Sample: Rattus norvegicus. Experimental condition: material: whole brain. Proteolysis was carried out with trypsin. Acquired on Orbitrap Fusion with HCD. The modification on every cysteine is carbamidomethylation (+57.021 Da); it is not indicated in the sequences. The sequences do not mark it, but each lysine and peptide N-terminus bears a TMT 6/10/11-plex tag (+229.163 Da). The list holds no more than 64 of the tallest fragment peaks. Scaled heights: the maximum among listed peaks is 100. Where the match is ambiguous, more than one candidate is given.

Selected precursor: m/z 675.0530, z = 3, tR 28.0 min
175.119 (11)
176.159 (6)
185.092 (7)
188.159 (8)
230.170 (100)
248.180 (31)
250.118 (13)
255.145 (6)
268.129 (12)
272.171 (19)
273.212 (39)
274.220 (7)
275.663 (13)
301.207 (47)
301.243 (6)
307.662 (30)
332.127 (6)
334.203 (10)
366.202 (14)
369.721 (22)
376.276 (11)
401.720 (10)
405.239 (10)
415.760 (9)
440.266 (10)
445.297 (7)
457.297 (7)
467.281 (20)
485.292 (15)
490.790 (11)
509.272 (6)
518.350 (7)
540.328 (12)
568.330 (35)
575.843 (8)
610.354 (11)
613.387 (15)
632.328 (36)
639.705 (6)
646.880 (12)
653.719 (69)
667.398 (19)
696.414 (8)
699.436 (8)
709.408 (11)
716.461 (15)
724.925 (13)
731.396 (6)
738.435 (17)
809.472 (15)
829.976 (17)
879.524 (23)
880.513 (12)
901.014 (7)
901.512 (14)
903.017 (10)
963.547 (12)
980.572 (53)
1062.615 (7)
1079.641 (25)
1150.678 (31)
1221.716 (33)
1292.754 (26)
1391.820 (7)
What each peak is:
- y1, 175.119
- y2, 272.171
- y4, 716.461
- y5, 879.524
- y5^2, 440.266
- y6, 980.572
- y6^2, 490.790
- y7, 1079.641
- y7^2, 540.328
- y8, 1150.678
- y8^2, 575.843
- y9, 1221.716
- y10, 1292.754
- y10^2, 646.880
- y11, 1391.820
- y11^2, 696.414
- b1, 301.207
- b3, 485.292
- b4, 632.328
- b5, 731.396
- y2-NH3, 255.145
- y4-NH3, 699.436
- y6-NH3, 963.547
- y7-NH3, 1062.615
- b3-H2O, 467.281
- b4-CH4SO, 568.330
- b5-CH4SO, 667.398
- b6-CH4SO, 738.435
- b7-CH4SO, 809.472
- b8-CH4SO, 880.513
- a1, 273.212
- a3, 457.297
- parent-CH4SO^3, 653.719
- internal-PS, 185.092
- internal-PSM[+15.9949], 332.127
- internal-SK, 445.297
- internal-TYSK, 709.408
- whole tag, 230.170
Top hit: APSM[+15.9949]VAAAVTYSKPR (0.99)
Modified residues: oxidation on M4 | Formula: C84[13C]8H153N21[15N]2O25S | Precursor mass error: +1.7 ppm | Explained intensity: 72% | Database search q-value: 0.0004 | From protein: ATP synthase F(0) complex subunit g, mitochondrial (Atp5mg, Q6PDU7) | Taxon: Rattus norvegicus | Measured neutral mass: 2022.137 Da | Stretches of unproven order: P2-S3, S12-K13